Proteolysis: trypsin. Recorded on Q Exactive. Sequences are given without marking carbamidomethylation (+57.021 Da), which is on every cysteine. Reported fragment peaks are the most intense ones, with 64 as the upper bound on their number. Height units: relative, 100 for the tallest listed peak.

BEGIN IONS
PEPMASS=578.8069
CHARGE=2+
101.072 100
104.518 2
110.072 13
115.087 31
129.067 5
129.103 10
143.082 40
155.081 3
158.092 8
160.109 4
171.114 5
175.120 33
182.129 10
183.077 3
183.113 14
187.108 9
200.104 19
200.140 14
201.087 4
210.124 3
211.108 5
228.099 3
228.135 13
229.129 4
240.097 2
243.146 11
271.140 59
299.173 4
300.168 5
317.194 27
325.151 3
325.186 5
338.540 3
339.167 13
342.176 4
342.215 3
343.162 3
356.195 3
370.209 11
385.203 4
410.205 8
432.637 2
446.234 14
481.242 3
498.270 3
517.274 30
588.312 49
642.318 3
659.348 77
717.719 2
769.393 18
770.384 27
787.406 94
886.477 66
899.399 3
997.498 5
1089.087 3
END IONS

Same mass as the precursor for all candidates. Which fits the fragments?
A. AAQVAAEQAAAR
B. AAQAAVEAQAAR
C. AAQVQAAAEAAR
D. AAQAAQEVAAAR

C, peptide AAQVQAAAEAAR. Matched b and y ions stand at 8 for A, 6 for B, 12 for C and 7 for D.

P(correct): 0.99
Peak annotations:
y1: 175.12
y3: 317.19
y4: 446.23
y5: 517.27
y6: 588.31
y7: 659.35
y8: 787.41
y9: 886.48
b2: 143.08
b3: 271.14
b4: 370.21
b5: 498.27
y1-NH3: 158.09
y2-NH3: 229.13
y3-NH3: 300.17
y7-NH3: 642.32
y8-H2O: 769.39
y8-NH3: 770.38
y8-H2O++: 385.20
b5-NH3: 481.24
a2: 115.09
a3: 243.15
a4: 342.22
AE-H2O internal: 183.08
AQ internal: 200.10
QV-CO internal: 200.14
AE internal: 201.09
QV internal: 228.14
AQV internal: 299.17
QAAA internal: 342.18
AAAE internal: 343.16
QVQ internal: 356.20
immonium Q: 101.07